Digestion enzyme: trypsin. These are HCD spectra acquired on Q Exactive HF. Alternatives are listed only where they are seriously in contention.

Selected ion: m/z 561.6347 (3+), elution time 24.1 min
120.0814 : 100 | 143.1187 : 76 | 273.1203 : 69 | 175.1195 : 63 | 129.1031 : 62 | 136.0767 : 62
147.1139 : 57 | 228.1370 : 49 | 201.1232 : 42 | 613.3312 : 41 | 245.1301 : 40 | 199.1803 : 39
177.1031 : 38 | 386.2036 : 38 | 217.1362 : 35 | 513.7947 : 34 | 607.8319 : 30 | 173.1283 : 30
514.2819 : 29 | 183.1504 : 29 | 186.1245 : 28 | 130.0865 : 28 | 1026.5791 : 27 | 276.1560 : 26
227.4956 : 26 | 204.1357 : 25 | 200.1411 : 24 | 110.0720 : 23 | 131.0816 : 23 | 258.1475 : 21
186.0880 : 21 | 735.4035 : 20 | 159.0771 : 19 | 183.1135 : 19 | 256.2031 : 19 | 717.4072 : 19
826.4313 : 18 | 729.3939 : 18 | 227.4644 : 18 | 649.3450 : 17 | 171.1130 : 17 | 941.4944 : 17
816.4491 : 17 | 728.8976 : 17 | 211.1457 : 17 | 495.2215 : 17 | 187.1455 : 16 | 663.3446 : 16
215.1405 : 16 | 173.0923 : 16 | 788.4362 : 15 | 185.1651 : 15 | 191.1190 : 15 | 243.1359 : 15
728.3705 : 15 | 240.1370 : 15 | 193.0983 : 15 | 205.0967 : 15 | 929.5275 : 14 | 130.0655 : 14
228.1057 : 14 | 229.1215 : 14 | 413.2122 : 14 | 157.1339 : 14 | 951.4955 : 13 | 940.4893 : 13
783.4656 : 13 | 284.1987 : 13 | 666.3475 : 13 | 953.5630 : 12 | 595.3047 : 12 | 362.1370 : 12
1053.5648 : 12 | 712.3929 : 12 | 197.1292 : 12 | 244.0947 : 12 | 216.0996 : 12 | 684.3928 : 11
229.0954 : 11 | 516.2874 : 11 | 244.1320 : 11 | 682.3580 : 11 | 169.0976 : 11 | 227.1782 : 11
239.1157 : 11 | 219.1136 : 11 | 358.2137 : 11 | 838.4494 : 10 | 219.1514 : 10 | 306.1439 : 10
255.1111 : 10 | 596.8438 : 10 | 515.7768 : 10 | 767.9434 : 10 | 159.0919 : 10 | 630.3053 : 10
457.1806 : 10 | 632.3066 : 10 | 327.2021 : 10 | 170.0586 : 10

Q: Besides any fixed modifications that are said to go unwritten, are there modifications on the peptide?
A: Yes, report carbamidomethylation on the N-terminus.

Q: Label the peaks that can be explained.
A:
147.1139 y1
276.1560 y2
413.2122 y3
613.3312 y5
712.3929 y6
826.4313 y7
940.4893 y8
1053.5648 y9
649.3450 y11^2
159.0771 b1
273.1203 b2
386.2036 b3
129.1031 y1-H2O
130.0865 y1-NH3
258.1475 y2-H2O
130.0655 y2-NH3^2
255.1111 b2-H2O
131.0816 a1
358.2137 a3
110.0720 immonium H
120.0814 immonium F

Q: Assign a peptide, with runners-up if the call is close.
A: (cam)-TNIPFLNNVVTHEK [0.90]

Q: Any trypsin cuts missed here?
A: No, none.

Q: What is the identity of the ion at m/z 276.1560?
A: The ion observed at m/z 276.1560 is y2. It represents the last 2 residues (EK), charge 1+.

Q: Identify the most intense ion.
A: m/z 120.0814 corresponds to immonium F, i.e. the immonium ion of phenylalanine.